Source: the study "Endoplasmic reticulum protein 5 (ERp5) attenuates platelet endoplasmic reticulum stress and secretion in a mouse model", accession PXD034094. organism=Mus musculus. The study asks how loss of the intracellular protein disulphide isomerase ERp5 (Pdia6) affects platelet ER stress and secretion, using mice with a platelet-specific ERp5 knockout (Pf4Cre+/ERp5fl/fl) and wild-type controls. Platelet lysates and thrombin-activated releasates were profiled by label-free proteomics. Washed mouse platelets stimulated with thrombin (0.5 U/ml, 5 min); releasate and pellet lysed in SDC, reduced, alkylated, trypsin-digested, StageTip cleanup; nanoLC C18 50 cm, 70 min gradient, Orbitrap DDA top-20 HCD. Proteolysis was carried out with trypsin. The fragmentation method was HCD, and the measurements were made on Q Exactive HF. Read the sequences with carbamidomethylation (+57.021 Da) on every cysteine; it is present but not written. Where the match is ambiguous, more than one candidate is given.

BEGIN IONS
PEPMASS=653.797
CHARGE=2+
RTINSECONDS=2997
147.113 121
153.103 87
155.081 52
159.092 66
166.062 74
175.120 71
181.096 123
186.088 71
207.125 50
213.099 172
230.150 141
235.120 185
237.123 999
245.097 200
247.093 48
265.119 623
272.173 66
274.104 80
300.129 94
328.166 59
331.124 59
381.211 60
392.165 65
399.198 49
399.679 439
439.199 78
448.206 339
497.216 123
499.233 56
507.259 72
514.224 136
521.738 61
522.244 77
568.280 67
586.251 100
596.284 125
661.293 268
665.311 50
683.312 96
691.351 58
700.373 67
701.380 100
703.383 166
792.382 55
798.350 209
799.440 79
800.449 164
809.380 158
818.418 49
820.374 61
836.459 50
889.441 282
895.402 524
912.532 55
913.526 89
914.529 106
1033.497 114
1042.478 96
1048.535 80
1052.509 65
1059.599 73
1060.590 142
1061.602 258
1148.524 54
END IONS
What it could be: {"TYFPHFDVSHG": 0.99}
PTMs: none | Elemental formula: C62H79N15O17 | Backbone bonds with an ion: 8 of 10 | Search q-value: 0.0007 | Neutral mass: 1305.579 Da
Fragment assignments: 237.123 -> a2 | 265.119 -> b2 | 895.402 -> y8 | 399.679 -> y7(2+) | 448.206 -> y8(2+) | 661.293 -> y6 | 798.350 -> y7 | 235.120 -> internal PH | 213.099 -> y2 | 514.224 -> y5 | 596.284 -> internal PHFDV | 497.216 -> internal PHFD | 1042.478 -> y9 | 683.312 -> internal PHFDVS | 300.129 -> y3 | 439.199 -> y8-H2O(2+) | 522.244 -> y9(2+) isotope | 521.738 -> y9(2+) | 499.233 -> internal HFDV | 207.125 -> internal PH-CO | 399.198 -> y4